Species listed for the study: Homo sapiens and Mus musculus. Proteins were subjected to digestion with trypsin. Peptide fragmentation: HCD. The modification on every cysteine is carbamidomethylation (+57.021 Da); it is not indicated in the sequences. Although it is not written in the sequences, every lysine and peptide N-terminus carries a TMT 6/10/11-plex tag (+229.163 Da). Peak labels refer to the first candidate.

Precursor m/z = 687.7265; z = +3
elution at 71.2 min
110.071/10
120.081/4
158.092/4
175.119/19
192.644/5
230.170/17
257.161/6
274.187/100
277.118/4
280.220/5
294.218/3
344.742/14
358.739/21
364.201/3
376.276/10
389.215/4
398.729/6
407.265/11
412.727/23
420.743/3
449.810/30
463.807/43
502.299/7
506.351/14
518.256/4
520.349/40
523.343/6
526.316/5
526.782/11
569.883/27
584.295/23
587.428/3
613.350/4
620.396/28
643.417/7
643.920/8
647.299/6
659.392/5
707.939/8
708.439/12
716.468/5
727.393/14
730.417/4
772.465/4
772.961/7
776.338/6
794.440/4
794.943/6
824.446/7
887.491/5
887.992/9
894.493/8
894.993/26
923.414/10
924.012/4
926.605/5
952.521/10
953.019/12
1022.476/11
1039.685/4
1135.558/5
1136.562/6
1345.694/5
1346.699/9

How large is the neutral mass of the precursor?
By the relation M = (m/z − 1.00728) × 3, M is 2060.158 Da.

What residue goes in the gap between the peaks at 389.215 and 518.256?
The match is glutamate (E): gap 129.041, residue mass 129.043.

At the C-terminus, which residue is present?
Arginine, written R.

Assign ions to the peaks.
120.081 (imm F) | 158.092 (y1-NH3) | 175.119 (y1) | 230.170 (tag ion) | 257.161 (y2-NH3) | 274.187 (y2) | 277.118 (int. FE) | 294.218 (b1++) | 358.739 (b2++) | 389.215 (y3) | 407.265 (b3++) | 463.807 (b4++) | 518.256 (y4) | 520.349 (b5++) | 569.883 (b6++) | 587.428 (b1) | 643.417 (b7++) | 643.920 (b7++ isotope) | 647.299 (y5) | 707.939 (b8++) | 708.439 (b8++ isotope) | 716.468 (b2) | 772.465 (b9++) | 776.338 (y6) | 894.493 (b11++) | 923.414 (y7) | 926.605 (b4) | 1022.476 (y8) | 1039.685 (b5) | 1135.558 (y9) | 1136.562 (y9 isotope) | 1345.694 (y11)

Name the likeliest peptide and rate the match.
KEPLIVFEEEDVR, 99%

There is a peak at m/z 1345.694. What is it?
m/z 1345.694 represents y11, namely the last 11 residues (PLIVFEEEDVR), charge 1+.